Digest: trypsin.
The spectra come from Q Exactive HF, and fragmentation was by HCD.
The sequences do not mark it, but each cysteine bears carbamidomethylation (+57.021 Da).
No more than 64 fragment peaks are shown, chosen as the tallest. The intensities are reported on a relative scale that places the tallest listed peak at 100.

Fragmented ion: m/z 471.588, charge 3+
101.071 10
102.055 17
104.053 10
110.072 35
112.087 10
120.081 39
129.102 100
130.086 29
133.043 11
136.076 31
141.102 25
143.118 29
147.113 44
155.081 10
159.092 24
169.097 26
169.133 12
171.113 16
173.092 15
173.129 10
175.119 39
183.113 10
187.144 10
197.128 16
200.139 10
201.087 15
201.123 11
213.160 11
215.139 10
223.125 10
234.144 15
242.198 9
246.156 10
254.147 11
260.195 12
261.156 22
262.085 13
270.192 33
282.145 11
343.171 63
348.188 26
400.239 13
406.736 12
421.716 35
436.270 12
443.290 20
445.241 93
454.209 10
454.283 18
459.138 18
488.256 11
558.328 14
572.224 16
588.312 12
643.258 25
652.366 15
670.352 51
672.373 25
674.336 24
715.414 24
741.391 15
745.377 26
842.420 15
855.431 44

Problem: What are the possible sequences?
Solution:
#1 RIPSTDANLPSGGK: 99%

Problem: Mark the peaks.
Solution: immonium R-17 = 112.087 | y1-18 = 129.102 | y1-17 = 130.086 | y1 = 147.113 | b3-18^2 = 175.119 | y5^2 = 223.125 | a2 = 242.198 | y3 = 261.156 | b2 = 270.192 | y4 = 348.188 | b4-18 = 436.270 | y5 = 445.241 | y6 = 558.328 | b6 = 670.352 | y7 = 672.373 | b7 = 741.391 | b8 = 855.431

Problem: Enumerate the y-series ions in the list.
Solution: y1, y3, y4, y5, y6 and y7.

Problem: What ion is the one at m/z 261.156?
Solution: Peak at m/z 261.156, assigned y3: the last 3 residues (GGK), charge 1+.

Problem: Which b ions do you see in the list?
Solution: b2, b6, b7 and b8.

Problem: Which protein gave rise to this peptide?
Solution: Ras-related protein Rab-22A (RAB22A, Q9UL26), residues 165 to 178.